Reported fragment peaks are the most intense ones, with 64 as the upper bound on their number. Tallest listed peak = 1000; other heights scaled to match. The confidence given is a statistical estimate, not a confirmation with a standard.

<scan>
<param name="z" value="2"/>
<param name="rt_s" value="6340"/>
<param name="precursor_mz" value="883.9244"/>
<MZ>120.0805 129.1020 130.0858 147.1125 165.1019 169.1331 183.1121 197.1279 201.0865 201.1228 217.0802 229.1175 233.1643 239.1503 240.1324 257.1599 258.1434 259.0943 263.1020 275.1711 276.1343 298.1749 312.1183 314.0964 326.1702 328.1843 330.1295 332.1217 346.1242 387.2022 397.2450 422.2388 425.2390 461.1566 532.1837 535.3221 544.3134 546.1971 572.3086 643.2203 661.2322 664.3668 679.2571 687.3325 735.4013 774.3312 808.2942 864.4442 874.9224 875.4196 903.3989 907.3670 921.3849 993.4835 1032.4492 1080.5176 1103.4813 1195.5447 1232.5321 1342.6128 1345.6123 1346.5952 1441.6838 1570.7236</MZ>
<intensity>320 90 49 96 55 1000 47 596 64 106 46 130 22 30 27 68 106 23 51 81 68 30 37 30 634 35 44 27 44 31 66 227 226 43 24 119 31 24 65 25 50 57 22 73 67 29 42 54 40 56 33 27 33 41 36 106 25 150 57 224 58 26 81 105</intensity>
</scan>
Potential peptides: {"PVEVFDSEEAEIFQK": "near certain, 99%"}
Calculated mass: 1765.8410 Da | Mass error: -3.8 ppm | Bond coverage: 13 of 14 | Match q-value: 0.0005 | Protein's organism: Homo sapiens | Observed mass: 1765.834 Da
Fragment ions:
147.1125	y1 +K
275.1711	y2 +Q
422.2388	y3 +F
535.3221	y4 +I
664.3668	y5 +E
735.4013	y6 +A
864.4442	y7 +E
993.4835	y8 +E
1080.5176	y9 +S
1195.5447	y10 +D
1342.6128	y11 +F
1441.6838	y12 +V
1570.7236	y13 +E
197.1279	b2 +PV
326.1702	b3 +E
425.2390	b4 +V
572.3086	b5 +F
687.3325	b6 +D
903.3989	b8 +SE
1032.4492	b9 +E
1103.4813	b10 +A
1232.5321	b11 +E
1345.6123	b12 +I
129.1020	y1-H2O
130.0858	y1-NH3
257.1599	y2-H2O
258.1434	y2-NH3
169.1331	a2
298.1749	a3
397.2450	a4
544.3134	a5
874.9224	p-H2O++
875.4196	p-NH3++
201.0865	int. EA
201.1228	int. VE-CO
217.0802	int. SE
229.1175	int. VE
259.0943	int. EE
263.1020	int. FD
276.1343	int. FQ
312.1183	int. EEA-H2O
328.1843	int. VEV
330.1295	int. EEA
346.1242	int. SEE
120.0805	immonium F

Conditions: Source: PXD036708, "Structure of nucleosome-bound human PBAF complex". Sample from Homo sapiens. PBAF (expressed in Expi293F cells) mixed 1:1 with acetylated nucleosome plus ADP-BeF3, cross-linked with DSS, acetone precipitated, reduced, alkylated, trypsin digested, C18 desalted; EASY-nLC, Q Exactive DDA, pLink2 analysis. Digested with trypsin. MS instrument: Q Exactive | fragmentation: HCD.